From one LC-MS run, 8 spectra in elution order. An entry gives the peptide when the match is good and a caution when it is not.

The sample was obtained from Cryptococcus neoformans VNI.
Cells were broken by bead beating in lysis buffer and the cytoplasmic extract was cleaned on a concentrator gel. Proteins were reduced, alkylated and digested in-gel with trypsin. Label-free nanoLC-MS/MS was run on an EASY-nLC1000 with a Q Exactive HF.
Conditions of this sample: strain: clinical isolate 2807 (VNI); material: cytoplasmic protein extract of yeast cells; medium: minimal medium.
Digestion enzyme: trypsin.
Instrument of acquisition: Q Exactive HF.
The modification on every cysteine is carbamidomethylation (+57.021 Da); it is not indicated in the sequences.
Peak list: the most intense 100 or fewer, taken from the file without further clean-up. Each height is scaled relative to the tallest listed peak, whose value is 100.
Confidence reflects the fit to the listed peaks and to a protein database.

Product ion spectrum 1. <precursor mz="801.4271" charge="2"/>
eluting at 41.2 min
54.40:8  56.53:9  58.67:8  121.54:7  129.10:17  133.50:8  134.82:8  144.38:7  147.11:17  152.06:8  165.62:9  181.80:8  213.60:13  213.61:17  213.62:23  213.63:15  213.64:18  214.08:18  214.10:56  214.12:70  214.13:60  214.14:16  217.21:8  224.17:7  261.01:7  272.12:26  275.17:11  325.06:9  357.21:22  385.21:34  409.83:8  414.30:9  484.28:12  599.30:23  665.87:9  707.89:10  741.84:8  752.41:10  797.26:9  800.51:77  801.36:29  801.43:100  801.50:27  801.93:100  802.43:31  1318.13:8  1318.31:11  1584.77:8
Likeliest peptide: VGDIVDIKANSSQQK
Estimated probability: 0.90
Bonds covered: 6 of 14 | Species: Cryptococcus neoformans
Interpreted peaks: 147.11 y1, 275.17 y2, 665.87 y12++, 272.12 b3, 385.21 b4, 484.28 b5, 599.30 b6, 129.10 a2, 357.21 a4, 801.43 precursor++, 801.93 precursor++ iso1, 802.43 precursor++ iso2

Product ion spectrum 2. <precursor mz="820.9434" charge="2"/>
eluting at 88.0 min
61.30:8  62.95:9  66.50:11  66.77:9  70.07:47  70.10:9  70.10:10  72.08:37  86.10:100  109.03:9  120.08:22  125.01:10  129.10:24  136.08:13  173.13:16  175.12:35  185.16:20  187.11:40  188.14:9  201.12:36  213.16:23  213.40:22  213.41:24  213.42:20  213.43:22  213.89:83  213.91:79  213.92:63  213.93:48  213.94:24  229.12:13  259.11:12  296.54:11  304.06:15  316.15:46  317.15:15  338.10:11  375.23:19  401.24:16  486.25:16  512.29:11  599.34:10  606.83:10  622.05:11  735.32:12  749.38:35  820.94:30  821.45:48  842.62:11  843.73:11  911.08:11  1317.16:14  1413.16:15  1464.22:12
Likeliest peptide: TVDIGLAQLSMHSIR
Estimated probability: 0.99
Bonds covered: 8 of 14 | Species: Cryptococcus neoformans
Interpreted peaks: 175.12 y1, 375.23 y3, 512.29 y4, 606.83 y11++, 201.12 b2, 316.15 b3, 486.25 b5, 599.34 b6, 173.13 a2, 820.94 precursor++, 72.08 imm(V), 86.10 imm(L/I), 317.15 b3 iso1, 821.45 precursor++ iso1

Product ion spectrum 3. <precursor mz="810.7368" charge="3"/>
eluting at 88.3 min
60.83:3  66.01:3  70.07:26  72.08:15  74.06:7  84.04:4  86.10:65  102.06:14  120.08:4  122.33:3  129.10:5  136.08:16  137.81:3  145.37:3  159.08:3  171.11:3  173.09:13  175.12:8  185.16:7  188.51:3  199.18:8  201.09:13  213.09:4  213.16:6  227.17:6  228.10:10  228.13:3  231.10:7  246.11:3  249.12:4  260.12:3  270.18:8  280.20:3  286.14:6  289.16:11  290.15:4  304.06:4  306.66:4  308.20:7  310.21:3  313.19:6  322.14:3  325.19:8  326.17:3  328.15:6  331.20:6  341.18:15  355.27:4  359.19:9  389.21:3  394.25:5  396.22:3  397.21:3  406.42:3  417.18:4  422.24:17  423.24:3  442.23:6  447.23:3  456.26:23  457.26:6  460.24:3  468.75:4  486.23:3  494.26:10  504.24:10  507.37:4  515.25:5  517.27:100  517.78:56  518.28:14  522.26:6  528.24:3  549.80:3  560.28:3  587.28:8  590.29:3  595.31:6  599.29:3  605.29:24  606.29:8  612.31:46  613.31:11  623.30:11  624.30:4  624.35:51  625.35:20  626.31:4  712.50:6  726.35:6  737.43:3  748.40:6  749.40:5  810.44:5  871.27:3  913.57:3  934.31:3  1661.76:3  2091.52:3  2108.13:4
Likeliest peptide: AEPEDHYVLLTEPPLNPPENR
Estimated probability: 0.90
Bonds covered: 8 of 20 | Species: Cryptococcus neoformans
Interpreted peaks: 175.12 y1, 289.16 y2, 515.25 y4, 612.31 y5, 306.66 y5++, 726.35 y6, 468.75 y8++, 517.27 y9++, 201.09 b2, 249.12 y4-H2O++, 460.24 y8-NH3++, 173.09 a2, 185.16 int. VL-CO, 199.18 int. LL-CO, 213.09 int. TE-H2O, 213.16 int. VL, 227.17 int. LL, 228.13 int. LN, 231.10 int. TE, 308.20 int. PPL, 325.19 int. PLN, 328.15 int. TEP, 422.24 int. PPLN, 70.07 imm(P), 72.08 imm(V), 74.06 imm(T), 84.04 imm(E-H2O), 86.10 imm(L/I), 102.06 imm(E), 136.08 imm(Y), 423.24 int. PPLN iso1, 517.78 y9++ iso1, 518.28 y9++ iso2, 613.31 y5 iso1

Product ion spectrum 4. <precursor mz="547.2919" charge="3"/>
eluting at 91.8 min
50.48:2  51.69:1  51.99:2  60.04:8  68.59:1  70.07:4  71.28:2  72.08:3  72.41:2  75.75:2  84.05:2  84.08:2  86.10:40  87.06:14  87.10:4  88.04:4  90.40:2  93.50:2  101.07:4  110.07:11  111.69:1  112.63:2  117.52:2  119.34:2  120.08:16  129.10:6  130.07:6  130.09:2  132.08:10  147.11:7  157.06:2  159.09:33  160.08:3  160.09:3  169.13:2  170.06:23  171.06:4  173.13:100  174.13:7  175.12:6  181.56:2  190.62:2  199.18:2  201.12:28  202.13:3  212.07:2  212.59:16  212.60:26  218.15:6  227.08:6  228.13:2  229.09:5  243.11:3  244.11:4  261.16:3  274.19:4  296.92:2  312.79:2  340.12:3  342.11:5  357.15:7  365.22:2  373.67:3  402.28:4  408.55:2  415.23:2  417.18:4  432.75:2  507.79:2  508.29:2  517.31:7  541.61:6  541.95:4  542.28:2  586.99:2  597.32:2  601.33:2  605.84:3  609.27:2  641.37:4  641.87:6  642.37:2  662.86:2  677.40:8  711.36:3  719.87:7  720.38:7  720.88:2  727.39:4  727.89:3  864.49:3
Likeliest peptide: WGDAPVHSIGAALFAK
Estimated probability: 0.99
Bonds covered: 8 of 15 | Species: Cryptococcus neoformans
Interpreted peaks: 147.11 y1, 218.15 y2, 365.22 y3, 677.40 y7, 507.79 y10++, 641.37 y13++, 727.39 y15++, 244.11 b2, 129.10 y1-H2O, 130.09 y1-NH3, 201.12 y2-NH3, 541.61 precursor-NH3+++, 60.04 imm(S), 70.07 imm(P), 72.08 imm(V), 84.08 imm(K-NH3), 86.10 imm(L/I), 88.04 imm(D), 110.07 imm(H), 120.08 imm(F), 159.09 imm(W), 87.10 imm(L/I) iso1, 160.09 imm(W) iso1, 202.13 y2-NH3 iso1, 541.95 precursor-NH3+++ iso1, 542.28 precursor-NH3+++ iso2, 641.87 y13++ iso1, 642.37 y13++ iso2, 727.89 y15++ iso1

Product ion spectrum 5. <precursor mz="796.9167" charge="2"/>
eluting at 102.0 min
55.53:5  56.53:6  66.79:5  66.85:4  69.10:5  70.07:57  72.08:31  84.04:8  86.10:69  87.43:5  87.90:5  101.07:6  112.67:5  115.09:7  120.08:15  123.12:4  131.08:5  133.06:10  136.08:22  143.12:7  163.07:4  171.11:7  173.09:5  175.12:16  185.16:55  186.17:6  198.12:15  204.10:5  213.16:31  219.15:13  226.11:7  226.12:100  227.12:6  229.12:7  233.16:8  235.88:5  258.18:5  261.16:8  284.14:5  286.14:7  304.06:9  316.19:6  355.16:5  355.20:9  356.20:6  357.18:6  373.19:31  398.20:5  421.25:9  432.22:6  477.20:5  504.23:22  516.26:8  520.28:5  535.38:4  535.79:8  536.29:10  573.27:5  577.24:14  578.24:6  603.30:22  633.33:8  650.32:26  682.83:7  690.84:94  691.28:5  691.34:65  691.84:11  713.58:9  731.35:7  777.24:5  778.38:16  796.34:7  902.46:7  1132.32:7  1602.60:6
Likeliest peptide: VIPQFMVQGGDFVR
Estimated probability: 0.90
Bonds covered: 5 of 13 | Species: Cryptococcus neoformans
Interpreted peaks: 175.12 y1, 421.25 y3, 650.32 y6, 778.38 y7, 690.84 y12++, 213.16 b2, 185.16 a2, 198.12 int. PQ-CO, 226.12 int. PQ, 373.19 int. PQF, 504.23 int. PQFM, 603.30 int. PQFMV, 731.35 int. PQFMVQ, 70.07 imm(P), 72.08 imm(V), 84.04 imm(Q-NH3), 86.10 imm(L/I), 101.07 imm(Q), 120.08 imm(F), 186.17 a2 iso1, 227.12 int. PQ iso1, 691.34 y12++ iso1, 691.84 y12++ iso2

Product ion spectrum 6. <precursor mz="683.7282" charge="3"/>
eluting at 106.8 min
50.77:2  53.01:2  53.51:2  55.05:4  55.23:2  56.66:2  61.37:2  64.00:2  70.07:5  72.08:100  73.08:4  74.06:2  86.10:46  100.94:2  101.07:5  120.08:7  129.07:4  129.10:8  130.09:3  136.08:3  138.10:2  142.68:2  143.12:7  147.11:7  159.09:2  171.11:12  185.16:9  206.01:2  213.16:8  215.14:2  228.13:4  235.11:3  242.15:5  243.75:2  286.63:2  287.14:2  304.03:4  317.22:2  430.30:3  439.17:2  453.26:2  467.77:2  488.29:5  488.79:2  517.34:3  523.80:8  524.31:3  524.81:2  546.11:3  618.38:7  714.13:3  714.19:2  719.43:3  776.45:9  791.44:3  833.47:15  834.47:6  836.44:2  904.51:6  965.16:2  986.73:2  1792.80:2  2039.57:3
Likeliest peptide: LVQIEHALAAVAGGTTSLGIK
Estimated probability: 0.99
Bonds covered: 12 of 20 | Species: Cryptococcus neoformans
Interpreted peaks: 147.11 y1, 74.06 y1++, 317.22 y3, 430.30 y4, 517.34 y5, 618.38 y6, 719.43 y7, 776.45 y8, 833.47 y9, 213.16 b2, 791.44 b7, 488.29 b9++, 523.80 b10++, 129.10 y1-H2O, 130.09 y1-NH3, 185.16 a2, 129.07 int. AG, 143.12 int. AV-CO, 171.11 int. AV, 228.13 int. VQ, 242.15 int. QI, 287.14 int. AGGT, 72.08 imm(V), 86.10 imm(L/I), 101.07 imm(Q), 73.08 imm(V) iso1, 488.79 b9++ iso1, 524.31 b10++ iso1, 524.81 b10++ iso2, 834.47 y9 iso1

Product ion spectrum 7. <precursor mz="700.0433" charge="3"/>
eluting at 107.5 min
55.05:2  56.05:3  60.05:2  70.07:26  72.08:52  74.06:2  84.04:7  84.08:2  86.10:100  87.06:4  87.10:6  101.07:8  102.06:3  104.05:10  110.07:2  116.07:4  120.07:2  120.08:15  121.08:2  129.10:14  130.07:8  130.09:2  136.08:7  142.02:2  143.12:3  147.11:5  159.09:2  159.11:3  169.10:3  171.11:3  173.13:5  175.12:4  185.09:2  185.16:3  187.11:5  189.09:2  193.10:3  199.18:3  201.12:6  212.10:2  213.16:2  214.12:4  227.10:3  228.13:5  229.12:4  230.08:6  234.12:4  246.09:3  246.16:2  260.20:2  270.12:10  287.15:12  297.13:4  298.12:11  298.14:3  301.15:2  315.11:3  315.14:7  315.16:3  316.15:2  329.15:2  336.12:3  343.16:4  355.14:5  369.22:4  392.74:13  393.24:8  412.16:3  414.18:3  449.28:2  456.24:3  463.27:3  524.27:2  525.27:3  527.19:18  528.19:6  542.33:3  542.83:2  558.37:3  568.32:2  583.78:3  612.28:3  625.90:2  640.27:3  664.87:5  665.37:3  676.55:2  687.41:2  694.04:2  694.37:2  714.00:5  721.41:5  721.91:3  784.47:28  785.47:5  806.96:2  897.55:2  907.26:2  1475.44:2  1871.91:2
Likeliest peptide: QWGGDIINMSVIPEAKLAR
Estimated probability: 0.99
Bonds covered: 10 of 18 | Species: Cryptococcus neoformans
Interpreted peaks: 175.12 y1, 246.16 y2, 558.37 y5, 687.41 y6, 784.47 y7, 392.74 y7++, 897.55 y8, 449.28 y8++, 542.33 y10++, 664.87 y12++, 721.41 y13++, 315.14 b2, 297.13 b2-H2O, 298.12 b2-NH3, 355.14 b3-NH3, 412.16 b4-NH3, 527.19 b5-NH3, 640.27 b6-NH3, 101.07 a1, 287.15 a2, 694.04 precursor-H2O+++, 159.11 int. SV-CO, 169.10 int. SV-H2O, 185.16 int. VI-CO, 187.11 int. SV, 201.12 int. DI-CO, 213.16 int. VI, 227.10 int. PE, 228.13 int. IN, 229.12 int. DI, 230.08 int. GGD, 246.09 int. NM, 298.14 int. PEA, 343.16 int. GGDI, 456.24 int. DIIN, 60.05 imm(S), 70.07 imm(P), 72.08 imm(V), 84.04 imm(E-H2O), 84.08 imm(K-NH3), 86.10 imm(L/I), 87.06 imm(N), 102.06 imm(E), 104.05 imm(M), 159.09 imm(W), 87.10 imm(L/I) iso1, 316.15 b2 iso1, 393.24 y7++ iso1, 528.19 b5-NH3 iso1, 542.83 y10++ iso1, 665.37 y12++ iso1, 694.37 precursor-H2O+++ iso1, 721.91 y13++ iso1, 785.47 y7 iso1

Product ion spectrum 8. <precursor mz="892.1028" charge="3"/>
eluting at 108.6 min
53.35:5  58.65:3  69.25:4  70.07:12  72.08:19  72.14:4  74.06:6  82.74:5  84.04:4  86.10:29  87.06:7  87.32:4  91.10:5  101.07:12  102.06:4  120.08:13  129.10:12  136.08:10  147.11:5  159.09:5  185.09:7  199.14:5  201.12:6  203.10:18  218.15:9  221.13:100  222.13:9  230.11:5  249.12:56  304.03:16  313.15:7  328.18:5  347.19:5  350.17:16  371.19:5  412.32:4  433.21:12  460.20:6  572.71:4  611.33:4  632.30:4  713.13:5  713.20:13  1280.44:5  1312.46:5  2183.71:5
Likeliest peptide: TFTTQETITNAESAKEWFLEEAK
Estimated probability: 0.60
Interpreted peaks: 147.11 y1, 74.06 y1++, 218.15 y2, 347.19 y3, 249.12 b2, 350.17 b3, 129.10 y1-H2O, 201.12 y2-NH3, 433.21 b4-H2O, 221.13 a2, 185.09 int. TT-H2O, 203.10 int. TT, 230.11 int. TQ, 460.20 int. TTQE, 84.04 imm(E-H2O), 86.10 imm(L/I), 87.06 imm(N), 101.07 imm(Q), 102.06 imm(E), 120.08 imm(F), 159.09 imm(W), 222.13 a2 iso1